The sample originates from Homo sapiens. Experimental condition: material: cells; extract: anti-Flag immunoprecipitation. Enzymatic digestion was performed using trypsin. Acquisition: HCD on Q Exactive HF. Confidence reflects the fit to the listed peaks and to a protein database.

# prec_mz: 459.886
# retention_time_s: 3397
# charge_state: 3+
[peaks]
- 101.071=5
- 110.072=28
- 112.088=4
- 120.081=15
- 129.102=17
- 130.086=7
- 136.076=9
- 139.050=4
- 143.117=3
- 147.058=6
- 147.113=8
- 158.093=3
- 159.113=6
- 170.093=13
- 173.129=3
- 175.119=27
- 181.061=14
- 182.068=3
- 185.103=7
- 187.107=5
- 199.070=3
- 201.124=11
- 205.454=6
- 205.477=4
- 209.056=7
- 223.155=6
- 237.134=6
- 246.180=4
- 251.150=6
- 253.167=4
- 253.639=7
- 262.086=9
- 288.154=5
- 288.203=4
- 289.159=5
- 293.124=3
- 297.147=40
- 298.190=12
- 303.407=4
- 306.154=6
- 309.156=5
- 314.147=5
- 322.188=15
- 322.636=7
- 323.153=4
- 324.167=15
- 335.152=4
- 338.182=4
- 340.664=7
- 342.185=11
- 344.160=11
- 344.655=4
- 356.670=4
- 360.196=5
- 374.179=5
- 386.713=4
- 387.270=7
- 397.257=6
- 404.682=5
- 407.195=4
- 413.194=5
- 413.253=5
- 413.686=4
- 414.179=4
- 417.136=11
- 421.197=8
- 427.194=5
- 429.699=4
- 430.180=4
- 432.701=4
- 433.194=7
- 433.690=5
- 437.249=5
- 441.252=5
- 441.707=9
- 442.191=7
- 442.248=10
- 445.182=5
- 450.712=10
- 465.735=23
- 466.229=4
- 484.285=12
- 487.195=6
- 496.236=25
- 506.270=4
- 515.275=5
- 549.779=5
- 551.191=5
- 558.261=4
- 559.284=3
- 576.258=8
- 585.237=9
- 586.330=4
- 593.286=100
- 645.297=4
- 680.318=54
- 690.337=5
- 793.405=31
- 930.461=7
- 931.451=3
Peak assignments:
  593.29 y4+
  680.32 y5+
  297.15 y4++
  793.41 y6+
  110.07 imm(H)
  175.12 y1+
  496.24 y3+
  465.74 y7++
  322.19 y2+
  324.17 internal SVH
  120.08 imm(F)
  201.12 internal LS
  441.71 b8++
  262.09 b2+
  576.26 y4-NH3+
  433.19 b8-NH3++
  930.46 y7+
  340.66 y5++
  251.15 internal HL
  306.15 internal SVH-H2O
  223.16 internal HL-CO
  237.13 internal VH
  159.11 internal SV-CO
  515.28 y8++
  187.11 internal SV
  549.78 y9-H2O++
  437.25 internal SVHL
  338.18 internal HLS
  432.70 b8-H2O++
  112.09 imm(R-NH3)
  506.27 y8-H2O++
  430.18 b4-H2O+
  173.13 internal LS-CO
  158.09 y1-NH3+
  293.12 b5++
Candidate: NM(+15.99)SVHLSPC(+71.04)FR
Assignment confidence: good, 90%
Mods: oxidation on M2 and propionamide on C9
Chemical formula: C58H92N18O17S2
Monoisotopic mass: 1376.6329 Da
Share of listed intensity explained: 56%
Bond coverage: 9 of 10
Order not fixed by the main ion series: N1-M2